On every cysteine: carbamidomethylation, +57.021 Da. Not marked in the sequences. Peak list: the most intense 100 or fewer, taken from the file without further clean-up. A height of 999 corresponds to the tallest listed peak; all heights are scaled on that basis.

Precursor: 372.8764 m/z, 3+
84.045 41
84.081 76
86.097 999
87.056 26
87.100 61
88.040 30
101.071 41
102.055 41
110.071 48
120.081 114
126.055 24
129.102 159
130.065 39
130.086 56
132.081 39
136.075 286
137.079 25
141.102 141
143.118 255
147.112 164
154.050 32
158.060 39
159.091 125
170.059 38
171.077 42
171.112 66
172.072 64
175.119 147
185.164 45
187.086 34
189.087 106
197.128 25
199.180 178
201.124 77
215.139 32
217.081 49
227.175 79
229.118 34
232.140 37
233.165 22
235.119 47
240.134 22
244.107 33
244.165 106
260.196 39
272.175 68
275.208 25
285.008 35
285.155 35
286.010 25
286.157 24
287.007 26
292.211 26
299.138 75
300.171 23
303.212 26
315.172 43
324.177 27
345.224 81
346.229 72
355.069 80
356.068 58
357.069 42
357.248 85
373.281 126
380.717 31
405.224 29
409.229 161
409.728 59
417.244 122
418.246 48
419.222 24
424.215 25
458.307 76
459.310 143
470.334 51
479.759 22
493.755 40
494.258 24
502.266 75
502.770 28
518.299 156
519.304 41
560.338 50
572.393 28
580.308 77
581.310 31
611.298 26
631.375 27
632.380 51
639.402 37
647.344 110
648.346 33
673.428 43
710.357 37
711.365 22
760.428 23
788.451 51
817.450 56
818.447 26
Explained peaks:
* 84.045 = imm. E-H2O
* 84.081 = imm. K-NH3
* 86.097 = imm. L/I
* 87.100 = imm. L/I 13C
* 101.071 = imm. Q
* 102.055 = imm. E
* 159.091 = imm. W
* 175.119 = y1
* 272.175 = a2
* 300.171 = b2
* 303.212 = y2
* 315.172 = y5-H2O²⁺
* 324.177 = y5²⁺
* 380.717 = y6²⁺
* 409.229 = y7²⁺
* 409.728 = y7²⁺ 13C
* 493.755 = y8-NH3²⁺
* 494.258 = y8-NH3²⁺ 13C
* 502.266 = y8²⁺
* 502.770 = y8²⁺ 13C
* 518.299 = y4
* 519.304 = y4 13C
* 647.344 = y5
* 648.346 = y5 13C
* 760.428 = y6
* 817.450 = y7
* 818.447 = y7 13C
Call: LWGLESQKR
Confidence in the match: confident
Modifications: none
Chemical formula: C50H81N15O14
Monoisotopic mass: 1115.6087 Da
Precursor error: -1.2 ppm
Matched intensity: 37%
Bond coverage: 7 of 8
Source protein: SUMO-activating enzyme subunit 1 (100123459, A0A7M7LJV1)
Protein positions: 24-32
Precursor neutral mass: 1115.607 Da
Residues the ladder does not order: S6-Q7

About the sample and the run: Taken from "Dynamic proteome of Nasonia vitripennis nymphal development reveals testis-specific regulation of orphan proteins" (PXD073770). Sample organism: Nasonia vitripennis. enzyme=trypsin. Mass spectrometer used: Q Exactive HF.